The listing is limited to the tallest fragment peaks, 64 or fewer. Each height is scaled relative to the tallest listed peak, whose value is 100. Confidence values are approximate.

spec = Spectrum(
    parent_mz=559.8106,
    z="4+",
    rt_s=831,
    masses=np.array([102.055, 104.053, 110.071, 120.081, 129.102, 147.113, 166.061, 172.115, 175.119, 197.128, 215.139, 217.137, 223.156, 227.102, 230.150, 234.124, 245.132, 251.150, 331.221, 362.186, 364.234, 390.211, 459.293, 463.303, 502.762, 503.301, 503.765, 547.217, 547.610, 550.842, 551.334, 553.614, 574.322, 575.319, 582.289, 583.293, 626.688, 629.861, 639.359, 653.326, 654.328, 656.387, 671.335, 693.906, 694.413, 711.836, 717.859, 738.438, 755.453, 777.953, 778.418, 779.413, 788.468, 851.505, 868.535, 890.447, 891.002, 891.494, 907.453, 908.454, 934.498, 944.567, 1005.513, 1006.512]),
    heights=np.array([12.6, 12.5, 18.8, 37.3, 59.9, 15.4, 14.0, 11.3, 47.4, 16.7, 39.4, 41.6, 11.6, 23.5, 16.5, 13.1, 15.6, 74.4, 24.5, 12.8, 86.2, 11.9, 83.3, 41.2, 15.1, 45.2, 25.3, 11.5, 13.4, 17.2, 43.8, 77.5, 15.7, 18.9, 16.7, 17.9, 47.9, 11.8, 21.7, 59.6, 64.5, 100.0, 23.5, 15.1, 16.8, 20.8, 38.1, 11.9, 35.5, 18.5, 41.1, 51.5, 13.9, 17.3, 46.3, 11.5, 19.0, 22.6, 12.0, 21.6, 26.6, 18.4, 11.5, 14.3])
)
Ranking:
1. MLNPPEPAPVKKPSSPQYKK (confidence 90%)
Molecular formula: C102H166N26O28S
Theoretical neutral mass: 2235.2086 Da
Intensity explained: 18%
Cleavages seen: 7 of 19
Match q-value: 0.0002
From protein: ParB-like partition protein (Amuc_0133, B2ULT3)
Species: Akkermansia muciniphila
Measured neutral mass: 2235.213 Da
Interpreted peaks: y1 147.113, y8 934.498, y12++ 693.906, y14++ 777.953, y16++ 891.002, y17+++ 626.688, b2 245.132, y1-H2O 129.102, b15-H2O++ 778.418, a2 217.137, imm. E 102.055, imm. M 104.053, y12++ iso1 694.413
Likely interfering peptide: ELNKDAPEGFDPSKK (3+), giving y4 459.293, y5 574.322, b6 671.335, y8 907.453

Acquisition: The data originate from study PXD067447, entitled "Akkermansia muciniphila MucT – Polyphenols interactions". Source species: Akkermansia muciniphila ATCC BAA-835. Conditions of this sample: strain: MucT (ATCC BAA-835); material: cells; medium: basal medium; treatment: vehicle control; time: 12 h. Protease used: trypsin. Spectra were acquired by HCD fragmentation; the instrument was Orbitrap Exploris 480.